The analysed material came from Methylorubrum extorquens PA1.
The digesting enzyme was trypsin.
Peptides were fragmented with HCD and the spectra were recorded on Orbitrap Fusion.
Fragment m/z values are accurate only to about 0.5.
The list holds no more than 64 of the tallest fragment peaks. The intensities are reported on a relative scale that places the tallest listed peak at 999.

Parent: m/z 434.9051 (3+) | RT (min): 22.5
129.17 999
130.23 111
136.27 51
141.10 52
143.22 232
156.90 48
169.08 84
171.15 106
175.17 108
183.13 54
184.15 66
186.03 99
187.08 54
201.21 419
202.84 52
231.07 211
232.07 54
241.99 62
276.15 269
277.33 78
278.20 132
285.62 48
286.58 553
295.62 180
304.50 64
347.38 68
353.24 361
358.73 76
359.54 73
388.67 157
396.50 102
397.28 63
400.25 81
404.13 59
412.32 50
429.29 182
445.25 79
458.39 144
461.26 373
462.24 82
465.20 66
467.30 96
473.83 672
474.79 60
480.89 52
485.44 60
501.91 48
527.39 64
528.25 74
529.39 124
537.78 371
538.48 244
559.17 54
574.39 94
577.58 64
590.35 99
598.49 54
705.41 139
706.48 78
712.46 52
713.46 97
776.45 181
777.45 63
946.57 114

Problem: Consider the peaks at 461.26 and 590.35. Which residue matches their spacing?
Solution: The gap amounts to 129.09; the matching residue is glutamate (E) at residue mass 129.04.

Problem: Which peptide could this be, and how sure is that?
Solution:
1) DLKGLADEGKTR - 99%

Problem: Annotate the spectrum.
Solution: y1 175.17; a2 201.21; y3(2+) 202.84; y2 276.15; y5(2+) 295.62; y6(2+) 353.24; y7(2+) 388.67; p-H2O(3+) 429.29; y8(2+) 445.25; y4 461.26; y4 iso1 462.24; y9(2+) 473.83; b5 527.39; y10(2+) 537.78; y5 590.35; b6 598.49; y6 705.41; y6 iso1 706.48; b7 713.46; y7 776.45; y7 iso1 777.45; y9 946.57

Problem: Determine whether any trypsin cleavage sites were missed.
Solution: 2, located after K3 and K10.